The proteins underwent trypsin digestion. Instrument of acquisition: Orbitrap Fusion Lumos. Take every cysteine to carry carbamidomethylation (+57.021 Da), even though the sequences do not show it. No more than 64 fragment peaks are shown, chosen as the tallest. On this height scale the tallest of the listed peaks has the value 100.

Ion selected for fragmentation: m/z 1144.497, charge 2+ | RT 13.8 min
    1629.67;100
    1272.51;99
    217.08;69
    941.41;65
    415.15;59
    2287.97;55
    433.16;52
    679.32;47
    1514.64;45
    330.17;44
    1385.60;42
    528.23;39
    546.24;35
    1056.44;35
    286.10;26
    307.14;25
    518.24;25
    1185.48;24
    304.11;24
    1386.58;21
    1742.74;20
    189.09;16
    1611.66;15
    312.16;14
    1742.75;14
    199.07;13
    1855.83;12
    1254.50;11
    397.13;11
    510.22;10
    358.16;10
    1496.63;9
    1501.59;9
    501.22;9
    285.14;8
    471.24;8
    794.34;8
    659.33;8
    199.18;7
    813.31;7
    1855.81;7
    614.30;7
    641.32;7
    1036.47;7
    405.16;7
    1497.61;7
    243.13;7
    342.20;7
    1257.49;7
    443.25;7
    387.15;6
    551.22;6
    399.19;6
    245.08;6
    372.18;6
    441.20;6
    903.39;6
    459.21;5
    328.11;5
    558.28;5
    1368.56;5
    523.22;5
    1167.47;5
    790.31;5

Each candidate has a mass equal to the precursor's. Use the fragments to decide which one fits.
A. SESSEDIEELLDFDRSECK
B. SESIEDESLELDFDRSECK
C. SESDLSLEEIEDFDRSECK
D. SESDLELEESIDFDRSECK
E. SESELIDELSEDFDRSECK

Option: E; peptide: SESELIDELSEDFDRSECK. Series b and y, matched ions: 9 for A, 12 for B, 10 for C, 12 for D and 19 for E.

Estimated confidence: very high
Ions assigned: 189.09: a2 | 199.07: b2-H2O | 217.08: b2 | 243.13: internal-EL | 245.08: internal-DE | 286.10: b3-H2O | 304.11: b3 | 307.14: y2 | 312.16: internal-SEL-H2O | 330.17: internal-SEL | 342.20: internal-LID | 358.16: internal-IDE | 405.16: a4 | 415.15: b4-H2O | 433.16: b4 | 443.25: internal-SELI | 459.21: internal-ESEL | 471.24: internal-ELID | 518.24: a5 | 523.22: y4 | 528.23: b5-H2O | 546.24: b5 | 641.32: b6-H2O | 659.33: b6 | 679.32: y5 | 794.34: y6 | 903.39: b8 | 941.41: y7 | 1056.44: y8 | 1167.47: y9-H2O | 1185.48: y9 | 1254.50: y10-H2O | 1272.51: y10 | 1385.60: y11 | 1496.63: y12-H2O | 1497.61: y12-NH3 | 1514.64: y12 | 1611.66: y13-H2O | 1629.67: y13 | 1742.75: y14 | 1855.83: y15